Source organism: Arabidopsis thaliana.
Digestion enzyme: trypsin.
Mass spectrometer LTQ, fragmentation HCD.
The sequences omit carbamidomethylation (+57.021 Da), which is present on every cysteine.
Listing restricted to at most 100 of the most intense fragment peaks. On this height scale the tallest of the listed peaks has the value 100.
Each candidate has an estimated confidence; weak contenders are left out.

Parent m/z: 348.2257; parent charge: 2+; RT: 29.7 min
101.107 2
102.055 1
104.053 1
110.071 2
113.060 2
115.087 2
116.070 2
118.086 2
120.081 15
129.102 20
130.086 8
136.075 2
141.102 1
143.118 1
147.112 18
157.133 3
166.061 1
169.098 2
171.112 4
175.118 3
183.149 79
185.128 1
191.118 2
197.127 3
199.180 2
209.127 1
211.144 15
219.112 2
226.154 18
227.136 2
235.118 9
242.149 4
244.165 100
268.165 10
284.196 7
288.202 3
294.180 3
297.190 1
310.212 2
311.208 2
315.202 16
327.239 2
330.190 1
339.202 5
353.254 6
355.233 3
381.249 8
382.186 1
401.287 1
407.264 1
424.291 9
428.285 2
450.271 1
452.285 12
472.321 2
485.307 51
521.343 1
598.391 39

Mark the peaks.
| m/z | ion |
|---|---|
| 147.112 | y1 +K |
| 244.165 | y2 +P |
| 315.202 | y3 +A |
| 428.285 | y4 +L |
| 485.307 | y5 +G |
| 598.391 | y6 +L |
| 211.144 | b2 +PL |
| 268.165 | b3 +G |
| 381.249 | b4 +L |
| 452.285 | b5 +A |
| 129.102 | y1-H2O |
| 130.086 | y1-NH3 |
| 226.154 | y2-H2O |
| 227.136 | y2-NH3 |
| 297.190 | y3-H2O |
| 183.149 | a2 |
| 353.254 | a4 |
| 424.291 | a5 |
| 141.102 | internal AP-CO |
| 143.118 | internal LG-CO |
| 157.133 | internal LA-CO |
| 169.098 | internal AP |
| 171.112 | internal LG |
| 185.128 | internal LA |
| 242.149 | internal GLA |
| 284.196 | internal LGL |
| 339.202 | internal GLAP |
| 355.233 | internal LGLA |
| 101.107 | immonium K |

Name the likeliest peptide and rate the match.
PLGLAPK
Est. probability: 0.99

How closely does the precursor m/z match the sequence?
Against the calculated m/z of 348.2262, the error is -1.3 ppm.

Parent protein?
Large ribosomal subunit protein uL11z (RPL12A, P50883), residues 34 to 40; the same sequence is also encoded elsewhere (other genes: 2).

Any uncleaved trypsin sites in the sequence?
Missed sites: 0.

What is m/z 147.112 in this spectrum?
You are looking at y1 at m/z 147.112, which corresponds to the last residue (K), charge 1+.